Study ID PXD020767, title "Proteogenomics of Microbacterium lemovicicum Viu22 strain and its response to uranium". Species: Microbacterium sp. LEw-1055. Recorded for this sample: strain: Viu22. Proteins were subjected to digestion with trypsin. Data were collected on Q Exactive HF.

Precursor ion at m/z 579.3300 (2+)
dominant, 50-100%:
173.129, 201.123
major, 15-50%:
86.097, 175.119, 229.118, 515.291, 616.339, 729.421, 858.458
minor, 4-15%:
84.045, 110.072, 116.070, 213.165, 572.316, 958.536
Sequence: SIVELTPAATR - 99%
PTMs: none
Precursor error: +0.2 ppm
Share of listed intensity explained: 92%
Bonds covered: 6 of 10
Precursor neutral mass: 1156.645 Da
Assigned peaks: 175.119 is y1, 515.291 is y5, 616.339 is y6, 729.421 is y7, 858.458 is y8, 201.123 is b2, 173.129 is a2, 229.118 is int(VE), 84.045 is imm E-H2O, 86.097 is imm L/I